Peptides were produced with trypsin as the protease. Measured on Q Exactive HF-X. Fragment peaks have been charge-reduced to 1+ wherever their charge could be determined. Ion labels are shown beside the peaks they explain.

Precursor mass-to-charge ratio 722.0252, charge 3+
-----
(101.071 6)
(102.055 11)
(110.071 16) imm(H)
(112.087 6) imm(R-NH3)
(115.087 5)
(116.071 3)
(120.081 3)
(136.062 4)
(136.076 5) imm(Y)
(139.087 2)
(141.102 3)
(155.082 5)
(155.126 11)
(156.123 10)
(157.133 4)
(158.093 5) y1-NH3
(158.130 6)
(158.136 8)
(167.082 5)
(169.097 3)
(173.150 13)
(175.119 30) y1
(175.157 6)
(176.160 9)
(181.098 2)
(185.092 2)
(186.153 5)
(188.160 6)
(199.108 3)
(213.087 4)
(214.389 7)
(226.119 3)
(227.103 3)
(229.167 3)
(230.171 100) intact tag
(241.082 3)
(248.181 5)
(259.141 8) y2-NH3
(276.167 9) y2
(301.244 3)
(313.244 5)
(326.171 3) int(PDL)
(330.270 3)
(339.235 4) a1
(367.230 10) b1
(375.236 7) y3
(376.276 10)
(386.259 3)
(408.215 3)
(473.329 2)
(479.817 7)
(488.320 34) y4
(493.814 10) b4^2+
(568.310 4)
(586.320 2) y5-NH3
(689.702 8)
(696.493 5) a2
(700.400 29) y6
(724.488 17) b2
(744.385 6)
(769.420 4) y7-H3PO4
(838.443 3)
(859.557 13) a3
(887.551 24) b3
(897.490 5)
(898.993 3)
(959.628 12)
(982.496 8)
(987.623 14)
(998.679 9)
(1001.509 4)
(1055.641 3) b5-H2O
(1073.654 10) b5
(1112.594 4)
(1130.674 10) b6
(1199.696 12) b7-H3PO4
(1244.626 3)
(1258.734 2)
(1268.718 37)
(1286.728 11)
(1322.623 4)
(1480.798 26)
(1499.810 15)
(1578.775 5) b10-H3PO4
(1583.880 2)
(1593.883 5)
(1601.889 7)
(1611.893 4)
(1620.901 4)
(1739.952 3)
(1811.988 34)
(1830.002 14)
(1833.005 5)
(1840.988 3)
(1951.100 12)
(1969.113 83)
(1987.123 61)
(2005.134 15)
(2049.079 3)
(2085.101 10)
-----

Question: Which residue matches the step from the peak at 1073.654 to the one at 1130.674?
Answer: Gap: 57.020 | Match: glycine (G) | Residue mass: 57.021

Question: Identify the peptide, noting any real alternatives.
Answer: (tmt)-HK(tmt)YVSGS(ph)S(ph)PDLVTR (firm, 98%)

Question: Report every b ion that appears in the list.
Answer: b1, b2, b3, b4, b5 and b6.

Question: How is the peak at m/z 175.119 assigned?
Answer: The identity of the m/z 175.119 peak is y1: the last residue (R), charge 1+.

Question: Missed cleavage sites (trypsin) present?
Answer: 1, located after K2.

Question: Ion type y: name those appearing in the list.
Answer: y1, y2, y3, y4 and y6.